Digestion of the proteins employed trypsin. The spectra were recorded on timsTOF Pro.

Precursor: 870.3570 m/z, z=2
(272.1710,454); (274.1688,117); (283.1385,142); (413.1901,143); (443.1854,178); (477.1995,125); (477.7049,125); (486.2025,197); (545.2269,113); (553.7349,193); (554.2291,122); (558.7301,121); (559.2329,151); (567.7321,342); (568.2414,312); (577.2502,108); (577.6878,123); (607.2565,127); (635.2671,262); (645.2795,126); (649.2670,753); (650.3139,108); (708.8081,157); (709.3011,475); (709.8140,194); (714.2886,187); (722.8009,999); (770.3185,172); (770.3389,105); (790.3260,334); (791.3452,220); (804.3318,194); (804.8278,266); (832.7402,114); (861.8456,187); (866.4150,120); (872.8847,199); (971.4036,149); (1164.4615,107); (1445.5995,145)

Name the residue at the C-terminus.
Residue: asparagine (N).

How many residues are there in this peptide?
Its length is 13 residues.

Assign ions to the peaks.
{"b11++": 722.80, "b10++": 649.27, "b9++": 567.73, "b12++ isotope": 804.83, "b8++": 486.20, "b12++": 804.33, "b11-NH3++": 714.29, "prec-NH3++": 861.85, "y3": 443.19, "b4-NH3": 559.23, "b8": 971.40, "b3": 413.19, "b8-H2O++": 477.20, "b8-H2O++ isotope": 477.70, "y8++": 554.23, "b9-H2O++": 558.73, "y8-H2O++": 545.23, "y9": 1164.46, "b6": 770.34}

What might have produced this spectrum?
HQFYGHNSYYFYN, 99%

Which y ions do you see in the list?
y3, y8 and y9.

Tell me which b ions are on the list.
b3, b6, b8, b9, b10, b11 and b12.

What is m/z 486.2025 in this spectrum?
Assignment for m/z 486.2025: b8++, i.e. the first 8 residues (HQFYGHNS), charge 2+.